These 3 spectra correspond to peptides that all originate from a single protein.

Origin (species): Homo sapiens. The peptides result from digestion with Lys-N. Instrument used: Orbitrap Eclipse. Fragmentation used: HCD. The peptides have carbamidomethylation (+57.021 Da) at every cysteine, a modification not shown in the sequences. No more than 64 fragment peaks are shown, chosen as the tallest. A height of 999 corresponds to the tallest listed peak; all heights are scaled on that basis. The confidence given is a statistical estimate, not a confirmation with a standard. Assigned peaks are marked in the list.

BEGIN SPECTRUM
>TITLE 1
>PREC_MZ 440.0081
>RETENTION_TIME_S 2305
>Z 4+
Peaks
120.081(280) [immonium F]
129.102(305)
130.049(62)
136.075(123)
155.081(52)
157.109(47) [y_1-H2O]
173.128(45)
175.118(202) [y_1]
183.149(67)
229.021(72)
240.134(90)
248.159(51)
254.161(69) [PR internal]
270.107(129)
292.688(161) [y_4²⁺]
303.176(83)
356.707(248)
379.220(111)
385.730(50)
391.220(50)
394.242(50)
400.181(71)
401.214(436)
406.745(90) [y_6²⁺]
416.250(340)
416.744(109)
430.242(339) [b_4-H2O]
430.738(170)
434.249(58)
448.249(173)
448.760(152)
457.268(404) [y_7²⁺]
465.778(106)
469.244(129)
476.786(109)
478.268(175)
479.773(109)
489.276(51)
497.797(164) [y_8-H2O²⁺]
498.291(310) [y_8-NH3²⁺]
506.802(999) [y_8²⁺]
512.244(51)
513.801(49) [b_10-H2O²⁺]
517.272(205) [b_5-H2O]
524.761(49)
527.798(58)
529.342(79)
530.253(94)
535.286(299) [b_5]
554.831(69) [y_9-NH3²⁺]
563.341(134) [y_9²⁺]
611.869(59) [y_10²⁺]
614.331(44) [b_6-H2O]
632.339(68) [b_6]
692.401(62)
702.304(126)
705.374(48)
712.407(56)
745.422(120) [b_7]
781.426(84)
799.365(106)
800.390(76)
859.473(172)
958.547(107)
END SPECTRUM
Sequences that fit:
#1 KATFSPIVTVEPRRR (99%)

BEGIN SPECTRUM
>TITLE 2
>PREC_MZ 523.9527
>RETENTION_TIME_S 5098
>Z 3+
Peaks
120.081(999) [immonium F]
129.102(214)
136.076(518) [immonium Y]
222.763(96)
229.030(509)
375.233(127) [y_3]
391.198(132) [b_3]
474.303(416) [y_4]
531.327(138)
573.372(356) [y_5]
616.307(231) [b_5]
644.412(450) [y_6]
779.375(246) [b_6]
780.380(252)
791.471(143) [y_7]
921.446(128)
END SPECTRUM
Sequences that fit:
#1 KDFPQYFAVVSRI (99%)

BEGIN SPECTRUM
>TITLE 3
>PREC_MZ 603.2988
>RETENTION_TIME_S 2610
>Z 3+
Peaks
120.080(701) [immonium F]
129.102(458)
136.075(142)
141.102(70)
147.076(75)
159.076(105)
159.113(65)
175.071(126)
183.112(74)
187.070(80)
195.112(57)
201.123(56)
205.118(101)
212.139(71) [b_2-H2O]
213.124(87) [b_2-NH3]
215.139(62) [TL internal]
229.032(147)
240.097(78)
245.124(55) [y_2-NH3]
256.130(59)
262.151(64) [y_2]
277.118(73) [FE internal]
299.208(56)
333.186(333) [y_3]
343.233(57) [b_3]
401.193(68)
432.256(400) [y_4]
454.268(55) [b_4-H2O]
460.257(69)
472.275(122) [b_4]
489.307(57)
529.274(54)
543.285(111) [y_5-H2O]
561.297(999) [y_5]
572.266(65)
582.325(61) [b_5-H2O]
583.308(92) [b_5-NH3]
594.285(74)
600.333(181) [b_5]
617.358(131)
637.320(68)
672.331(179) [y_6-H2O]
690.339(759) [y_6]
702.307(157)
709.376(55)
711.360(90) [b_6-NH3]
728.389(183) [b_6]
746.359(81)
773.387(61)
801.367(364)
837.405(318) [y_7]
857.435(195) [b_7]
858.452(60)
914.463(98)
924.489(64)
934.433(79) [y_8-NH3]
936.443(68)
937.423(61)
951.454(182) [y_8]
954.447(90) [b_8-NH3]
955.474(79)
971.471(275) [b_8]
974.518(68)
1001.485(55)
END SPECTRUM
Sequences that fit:
#1 KTLEQQENFEEVARS (99%)

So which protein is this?
Ankyrin-3 (ANK3, Q12955).